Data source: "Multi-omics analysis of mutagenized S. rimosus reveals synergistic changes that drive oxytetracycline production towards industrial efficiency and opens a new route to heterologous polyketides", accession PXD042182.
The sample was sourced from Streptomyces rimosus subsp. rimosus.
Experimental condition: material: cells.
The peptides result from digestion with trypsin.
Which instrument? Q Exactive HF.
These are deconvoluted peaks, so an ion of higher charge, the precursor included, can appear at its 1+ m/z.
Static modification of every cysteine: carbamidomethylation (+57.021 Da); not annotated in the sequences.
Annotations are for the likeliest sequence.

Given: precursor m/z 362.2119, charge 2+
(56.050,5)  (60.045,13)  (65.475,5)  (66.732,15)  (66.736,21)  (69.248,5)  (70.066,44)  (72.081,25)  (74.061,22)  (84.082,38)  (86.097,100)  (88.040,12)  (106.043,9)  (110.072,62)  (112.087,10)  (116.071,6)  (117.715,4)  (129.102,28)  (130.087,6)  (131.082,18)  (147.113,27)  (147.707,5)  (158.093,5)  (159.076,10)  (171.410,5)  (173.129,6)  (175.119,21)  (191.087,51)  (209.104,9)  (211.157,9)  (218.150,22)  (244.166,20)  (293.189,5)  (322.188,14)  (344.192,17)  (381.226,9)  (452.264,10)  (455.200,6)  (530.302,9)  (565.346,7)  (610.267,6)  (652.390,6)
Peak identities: 147.113 (y1) | 244.166 (y2) | 381.226 (y3) | 452.264 (y4) | 565.346 (y5) | 652.390 (y6) | 159.076 (b2) | 129.102 (y1-H2O) | 130.087 (y1-NH3) | 131.082 (a2) | 209.104 (internal AH) | 322.188 (internal LAH) | 60.045 (imm S) | 70.066 (imm P) | 84.082 (imm K-NH3) | 86.097 (imm L/I) | 110.072 (imm H)
Possible identities:
1. ASLAHPK, probability 99%
Mods: none
Calculated monoisotopic mass: 722.4075 Da
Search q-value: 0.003
Protein: Phthiodiolone/phenolphthiodiolone dimycocerosates ketoreductase (SRIMR7_23060, A0ABY3Z4L7)
Species: Streptomyces rimosus
Precursor neutral mass: 722.409 Da
Order taken from the database: none